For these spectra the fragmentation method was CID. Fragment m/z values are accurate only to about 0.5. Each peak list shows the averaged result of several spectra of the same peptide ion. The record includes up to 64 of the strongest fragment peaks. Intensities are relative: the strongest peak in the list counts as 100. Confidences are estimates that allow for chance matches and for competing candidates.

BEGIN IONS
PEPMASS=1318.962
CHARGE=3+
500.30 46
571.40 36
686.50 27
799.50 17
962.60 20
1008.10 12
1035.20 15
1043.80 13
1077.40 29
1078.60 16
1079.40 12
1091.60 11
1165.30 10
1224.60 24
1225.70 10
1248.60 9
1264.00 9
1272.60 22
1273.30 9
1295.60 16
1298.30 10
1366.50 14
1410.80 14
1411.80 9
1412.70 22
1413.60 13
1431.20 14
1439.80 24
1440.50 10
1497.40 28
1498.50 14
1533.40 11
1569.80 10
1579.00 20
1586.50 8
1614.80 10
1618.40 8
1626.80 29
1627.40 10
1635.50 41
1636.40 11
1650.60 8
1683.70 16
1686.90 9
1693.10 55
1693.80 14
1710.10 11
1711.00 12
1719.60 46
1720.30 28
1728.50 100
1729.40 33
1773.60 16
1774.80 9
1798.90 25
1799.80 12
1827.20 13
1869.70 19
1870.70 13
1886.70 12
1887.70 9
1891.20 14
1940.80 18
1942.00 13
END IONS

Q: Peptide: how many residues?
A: A total of 36 residues.

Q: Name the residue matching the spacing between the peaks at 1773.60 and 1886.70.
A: The interval measures 113.10 and matches leucine or isoleucine (L/I), residue mass 113.08.

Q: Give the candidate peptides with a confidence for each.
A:
* IVTVDQAYSQHGIGSEIAAQIM[+15.9949]ESDAFDYLDAPVER: 99%

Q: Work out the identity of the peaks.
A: 500.30 is y(4), 571.40 is y(5), 686.50 is y(6), 799.50 is y(7), 962.60 is y(8), 1077.40 is y(9), 1224.60 is y(10), 1295.60 is y(11), 1410.80 is y(12), 1626.80 is y(14), 1773.60 is y(15), 1886.70 is y(16), 1008.10 is y(17)++, 1043.80 is y(18)++, 1533.40 is y(28)++, 1614.80 is y(29)++, 1650.60 is y(30)++, 1248.60 is y(34)+++, 1412.70 is b(13), 1798.90 is b(17), 1940.80 is b(19), 1035.20 is b(20)++, 1091.60 is b(21)++, 1165.30 is b(22)++, 1273.30 is b(24)++, 1366.50 is b(26)++, 1439.80 is b(27)++, 1497.40 is b(28)++, 1579.00 is b(29)++, 1635.50 is b(30)++, 1693.10 is b(31)++, 1728.50 is b(32)++, 1891.20 is b(35)++, 1569.80 is b(29)-H2O++, 1719.60 is b(32)-H2O++, 1078.60 is y(9) isotope, 1225.70 is y(10) isotope, 1411.80 is y(12) isotope, 1413.60 is b(13) isotope, 1799.80 is b(17) isotope, 1887.70 is y(16) isotope, 1942.00 is b(19) isotope

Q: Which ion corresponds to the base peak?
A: Identity of m/z 1728.50: b(32)++ - the first 32 residues (IVTVDQAYSQHGIGSEIAAQIMESDAFDYLDA), charge 2+.